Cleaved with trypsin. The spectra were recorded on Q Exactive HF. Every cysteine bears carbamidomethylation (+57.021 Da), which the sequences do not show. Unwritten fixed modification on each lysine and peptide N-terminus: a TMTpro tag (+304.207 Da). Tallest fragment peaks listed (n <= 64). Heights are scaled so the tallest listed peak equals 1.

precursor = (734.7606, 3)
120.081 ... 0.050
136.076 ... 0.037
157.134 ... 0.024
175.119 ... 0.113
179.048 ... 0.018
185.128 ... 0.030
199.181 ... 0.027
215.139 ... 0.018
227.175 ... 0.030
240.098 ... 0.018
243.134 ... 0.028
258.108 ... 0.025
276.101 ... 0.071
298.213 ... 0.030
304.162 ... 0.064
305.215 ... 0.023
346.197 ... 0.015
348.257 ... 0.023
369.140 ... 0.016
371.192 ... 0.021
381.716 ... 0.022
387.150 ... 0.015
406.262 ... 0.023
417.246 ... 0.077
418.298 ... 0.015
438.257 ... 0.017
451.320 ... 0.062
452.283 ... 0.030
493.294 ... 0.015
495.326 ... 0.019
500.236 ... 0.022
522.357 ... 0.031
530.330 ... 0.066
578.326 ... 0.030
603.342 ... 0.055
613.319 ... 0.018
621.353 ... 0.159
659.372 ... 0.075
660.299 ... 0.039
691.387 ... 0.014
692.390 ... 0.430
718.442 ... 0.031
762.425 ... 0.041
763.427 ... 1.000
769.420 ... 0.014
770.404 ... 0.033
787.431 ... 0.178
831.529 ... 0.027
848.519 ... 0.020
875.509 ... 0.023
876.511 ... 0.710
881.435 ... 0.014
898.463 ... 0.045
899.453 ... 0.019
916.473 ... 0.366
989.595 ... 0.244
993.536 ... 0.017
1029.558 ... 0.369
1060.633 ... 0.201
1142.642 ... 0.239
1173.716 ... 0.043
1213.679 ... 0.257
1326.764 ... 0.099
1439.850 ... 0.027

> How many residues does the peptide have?
17 residues.

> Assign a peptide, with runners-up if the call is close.
TSQAALLALLEQELIER
Chance of being right: 0.99

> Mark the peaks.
{"763.427": "b5", "876.511": "b6", "692.390": "b4", "1029.558": "y8", "916.473": "y7", "1213.679": "y10", "989.595": "b7", "1142.642": "y9", "1060.633": "b8", "787.431": "y6", "621.353": "b3", "175.119": "y1", "1326.764": "y11", "417.246": "y3", "659.372": "y5", "530.330": "y4", "304.162": "y2", "603.342": "b3-H2O", "898.463": "y7-H2O", "1173.716": "b9", "770.404": "y6-NH3", "298.213": "int. ALL", "185.128": "int. AL", "227.175": "int. LL", "243.134": "int. LE", "1439.850": "y12", "199.181": "int. LL-CO", "258.108": "int. EQ", "157.134": "int. AL-CO", "406.262": "b1", "305.215": "tag ion", "500.236": "int. LEQE", "371.192": "int. LEQ", "848.519": "a6", "899.453": "y7-NH3", "240.098": "int. EQ-H2O", "215.139": "int. LE-CO", "369.140": "int. EQE-H2O", "493.294": "b2", "387.150": "int. EQE", "769.420": "y6-H2O"}

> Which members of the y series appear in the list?
y1, y2, y3, y4, y5, y6, y7, y8, y9, y10, y11 and y12.